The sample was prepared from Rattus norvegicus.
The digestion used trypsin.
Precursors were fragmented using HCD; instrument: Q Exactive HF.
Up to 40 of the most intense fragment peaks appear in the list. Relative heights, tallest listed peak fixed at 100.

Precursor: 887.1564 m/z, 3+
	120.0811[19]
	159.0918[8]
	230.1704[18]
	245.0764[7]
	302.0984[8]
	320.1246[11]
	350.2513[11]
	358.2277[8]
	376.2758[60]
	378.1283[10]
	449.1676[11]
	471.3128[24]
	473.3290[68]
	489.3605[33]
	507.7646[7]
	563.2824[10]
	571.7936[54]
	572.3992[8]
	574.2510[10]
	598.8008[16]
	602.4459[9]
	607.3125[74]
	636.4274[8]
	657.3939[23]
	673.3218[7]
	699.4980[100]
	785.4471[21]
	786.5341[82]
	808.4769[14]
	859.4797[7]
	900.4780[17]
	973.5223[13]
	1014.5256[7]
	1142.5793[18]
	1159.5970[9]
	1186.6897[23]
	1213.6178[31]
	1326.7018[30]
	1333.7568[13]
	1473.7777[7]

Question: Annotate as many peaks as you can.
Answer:
y_1: 376.2758
y_2: 489.3605
y_3: 602.4459
y_4: 699.4980
y_4^2: 350.2513
y_5: 786.5341
y_9: 1186.6897
y_10: 1333.7568
b_1: 358.2277
b_2: 471.3128
b_3: 657.3939
b_4: 785.4471
b_5: 900.4780
b_6: 1014.5256
b_7: 1142.5793
b_8: 1213.6178
b_9: 1326.7018
b_10: 1473.7777
int. DE: 245.0764
int. GDE: 302.0984
int. FGD: 320.1246
int. FGDE: 449.1676
imm(F): 120.0811
imm(W): 159.0918
tag ion: 230.1704

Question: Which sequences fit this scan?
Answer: [+229.1629]-QIWQDNQALFGDEVSPLLK[+229.1629] - very high, 99%

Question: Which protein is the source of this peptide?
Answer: Negative elongation factor complex member B (Nelfb, D4ACV0), residues 199 to 217 (not unique: other genes encoding it, 1).

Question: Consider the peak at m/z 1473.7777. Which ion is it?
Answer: The m/z 1473.7777 peak is b_10, meaning the first 10 residues (QIWQDNQALF), charge 1+.

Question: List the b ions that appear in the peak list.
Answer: b1, b2, b3, b4, b5, b6, b7, b8, b9 and b10.

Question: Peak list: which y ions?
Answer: y1, y2, y3, y4, y5, y9 and y10.